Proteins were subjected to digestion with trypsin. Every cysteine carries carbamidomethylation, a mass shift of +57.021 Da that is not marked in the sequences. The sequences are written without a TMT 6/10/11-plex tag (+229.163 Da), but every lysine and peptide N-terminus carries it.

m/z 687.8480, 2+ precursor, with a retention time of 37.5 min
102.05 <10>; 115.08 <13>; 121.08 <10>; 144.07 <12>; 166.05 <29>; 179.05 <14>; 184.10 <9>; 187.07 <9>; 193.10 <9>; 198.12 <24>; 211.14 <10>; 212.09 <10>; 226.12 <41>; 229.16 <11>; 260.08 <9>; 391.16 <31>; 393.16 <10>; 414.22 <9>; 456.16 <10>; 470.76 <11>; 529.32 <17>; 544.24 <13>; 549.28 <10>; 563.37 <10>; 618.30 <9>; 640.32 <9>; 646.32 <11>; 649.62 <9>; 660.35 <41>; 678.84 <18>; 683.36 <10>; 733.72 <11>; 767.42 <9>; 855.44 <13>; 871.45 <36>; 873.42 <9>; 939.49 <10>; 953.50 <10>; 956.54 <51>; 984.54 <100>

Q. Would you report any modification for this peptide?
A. Yes: oxidation on M10.

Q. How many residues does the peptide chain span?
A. Its length is 10 residues.

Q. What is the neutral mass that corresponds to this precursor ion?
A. 1373.681 Da = 2 × (m/z − 1.00728).

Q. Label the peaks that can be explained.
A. y1+ at 166.05, y3+ at 391.16, y5+ at 618.30, b3+ at 529.32, b4+ at 660.35, b6+ at 871.45, b7+ at 984.54, a7+ at 956.54, parent-H2O++ at 678.84, int PQ-CO at 198.12, int IP at 211.14, int PQ at 226.12, imm(E) at 102.05

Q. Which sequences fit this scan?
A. GEIMPNIPQM[+15.9949] (prob. 0.98)

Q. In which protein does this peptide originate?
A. Maltose/maltodextrin-binding periplasmic protein (malE, P0AEX9, Escherichia coli), residues 353 to 362.

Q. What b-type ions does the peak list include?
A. b3, b4, b6 and b7.

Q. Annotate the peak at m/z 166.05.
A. m/z 166.05: y1+, the last residue (M), charge 1+.